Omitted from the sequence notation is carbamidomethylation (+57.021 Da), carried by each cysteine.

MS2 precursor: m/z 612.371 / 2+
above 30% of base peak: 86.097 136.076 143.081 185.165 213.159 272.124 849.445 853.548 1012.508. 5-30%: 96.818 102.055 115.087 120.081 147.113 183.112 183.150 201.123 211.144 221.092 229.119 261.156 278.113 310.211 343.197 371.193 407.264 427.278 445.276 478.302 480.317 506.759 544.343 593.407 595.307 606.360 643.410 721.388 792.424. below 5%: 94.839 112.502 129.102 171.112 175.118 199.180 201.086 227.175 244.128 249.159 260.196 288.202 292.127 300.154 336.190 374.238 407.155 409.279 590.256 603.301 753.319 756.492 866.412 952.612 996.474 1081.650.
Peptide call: AAEVPIVVAINK
Est. probability: 99%
Mods: none
Molecular formula: C56H98N14O16
Backbone bonds with an ion: 10 of 11
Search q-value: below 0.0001
Observed mass: 1222.727 Da
Order taken from the database: none
Peak assignments:
147.113,y1
261.156,y2
374.238,y3
445.276,y4
544.343,y5
643.410,y6
756.492,y7
853.548,y8
427.278,y8²⁺
952.612,y9
1081.650,y10
143.081,b2
272.124,b3
371.193,b4
129.102,y1-H2O
115.087,a2
244.128,a3
343.197,a4
171.112,internal-VA
183.150,internal-PI-CO
201.086,internal-AE
201.123,internal-EV-CO
211.144,internal-PI
229.119,internal-EV
300.154,internal-AEV
310.211,internal-VPI
409.279,internal-VPIV
480.317,internal-PIVVA
86.097,L/I immonium
102.055,E immonium
Another precursor seems to contribute: VIYGADGAAFLK (2+, m/z 612.83): b2 213.159, y2 260.196, y3 407.264, y4 478.302, y6 606.360, y7 721.388, y8 792.424, y9 849.445, y10 1012.508

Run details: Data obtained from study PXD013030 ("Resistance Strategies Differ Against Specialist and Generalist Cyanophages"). Peptides were generated by digestion with trypsin. For these measurements the instrument was Q Exactive and fragmentation was done by HCD.